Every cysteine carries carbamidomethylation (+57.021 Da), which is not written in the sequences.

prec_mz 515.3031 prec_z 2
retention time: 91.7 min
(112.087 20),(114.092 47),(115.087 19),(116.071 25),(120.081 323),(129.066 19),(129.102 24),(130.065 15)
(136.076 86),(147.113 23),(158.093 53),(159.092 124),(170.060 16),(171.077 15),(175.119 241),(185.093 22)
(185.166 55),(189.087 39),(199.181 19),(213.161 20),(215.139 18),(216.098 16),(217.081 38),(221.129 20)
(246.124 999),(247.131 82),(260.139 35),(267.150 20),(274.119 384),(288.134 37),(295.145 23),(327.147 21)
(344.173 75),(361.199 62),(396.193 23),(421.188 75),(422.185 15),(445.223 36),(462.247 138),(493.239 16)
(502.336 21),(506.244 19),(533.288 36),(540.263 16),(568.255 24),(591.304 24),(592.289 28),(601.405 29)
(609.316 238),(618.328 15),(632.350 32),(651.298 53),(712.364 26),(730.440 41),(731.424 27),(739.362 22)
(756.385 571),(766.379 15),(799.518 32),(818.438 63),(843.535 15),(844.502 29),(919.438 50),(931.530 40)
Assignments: imm. R-NH3 at 112.087, y1-NH3 at 158.093, y1 at 175.119, y4 at 502.336, y5 at 601.405, y7 at 843.535
Rank 1: DALEVLITR
Match probability: 90%
Formula: C45H80N12O15
Calculated monoisotopic mass: 1028.5866 Da
Mass error: +4.9 ppm
Cleavages seen: 4 of 8
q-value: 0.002
Stretches of unproven order: D1-A2, L3-E4, L6-T8

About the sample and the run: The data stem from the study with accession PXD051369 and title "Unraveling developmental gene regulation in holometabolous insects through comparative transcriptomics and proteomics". organism=Bombyx mori. Sample details: material: whole animal; time: pupa, day 3 post-pupation; stage: pupa. The digestion used trypsin. Spectra from Orbitrap Exploris 480, fragmentation method HCD.